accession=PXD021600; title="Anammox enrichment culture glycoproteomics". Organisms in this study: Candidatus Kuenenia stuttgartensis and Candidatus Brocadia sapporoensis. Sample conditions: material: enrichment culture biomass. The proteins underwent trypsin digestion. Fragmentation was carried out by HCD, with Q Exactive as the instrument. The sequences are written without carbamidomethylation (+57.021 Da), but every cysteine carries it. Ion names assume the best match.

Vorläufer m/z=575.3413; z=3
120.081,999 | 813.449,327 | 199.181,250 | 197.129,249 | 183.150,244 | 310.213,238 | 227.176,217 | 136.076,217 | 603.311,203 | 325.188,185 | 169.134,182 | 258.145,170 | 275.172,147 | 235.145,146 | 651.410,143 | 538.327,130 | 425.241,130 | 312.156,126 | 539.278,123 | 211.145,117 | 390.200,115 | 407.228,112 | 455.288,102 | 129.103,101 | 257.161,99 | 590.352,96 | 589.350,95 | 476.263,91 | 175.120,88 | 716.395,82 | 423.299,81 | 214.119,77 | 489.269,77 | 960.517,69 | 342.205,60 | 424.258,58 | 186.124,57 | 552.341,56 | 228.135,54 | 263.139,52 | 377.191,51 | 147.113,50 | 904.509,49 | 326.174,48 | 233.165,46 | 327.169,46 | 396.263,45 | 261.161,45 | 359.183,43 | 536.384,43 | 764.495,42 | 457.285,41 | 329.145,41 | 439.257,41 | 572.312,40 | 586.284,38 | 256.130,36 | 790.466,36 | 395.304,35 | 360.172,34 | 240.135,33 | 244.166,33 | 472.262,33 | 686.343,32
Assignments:
147.113 → y1
275.172 → y2
390.200 → y3
489.269 → y4
603.311 → y5
716.395 → y6
813.449 → y7
407.228 → y7^2+
960.517 → y8
227.176 → b2
455.288 → b4
552.341 → b5
651.410 → b6
764.495 → b7
129.103 → y1-18
257.161 → y2-18
258.145 → y2-17
586.284 → y5-17
199.181 → a2
169.134 → internal PV-28
183.150 → internal PI-28
186.124 → internal NV-28
197.129 → internal PV
211.145 → internal PI
214.119 → internal NV
228.135 → internal IN
233.165 → internal LF-28
261.161 → internal LF
310.213 → internal PVL
312.156 → internal DPV
325.188 → internal PIN
326.174 → internal IDP
329.145 → internal NVD
342.205 → internal LID
424.258 → internal PINV
425.241 → internal IDPV
439.257 → internal LIDP
457.285 → internal PVLF
120.081 → imm(F)
Call: ILIDPVLFPINVDQK (99%)
Elemental formula: C82H134N18O22
Calculated monoisotopic mass: 1722.9920 Da
Mass error: +5.8 ppm
Bonds covered: 12 of 14
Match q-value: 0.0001
Protein match: 5-methyltetrahydrofolate:corrinoid/iron-sulfur protein co-methyltransferase (acsE, Q1PYX7)
Location: 157-171
Protein's organism: Kuenenia stuttgartiensis
Precursor neutral mass: 1723.002 Da
Residues whose order the peaks leave open: I3-D4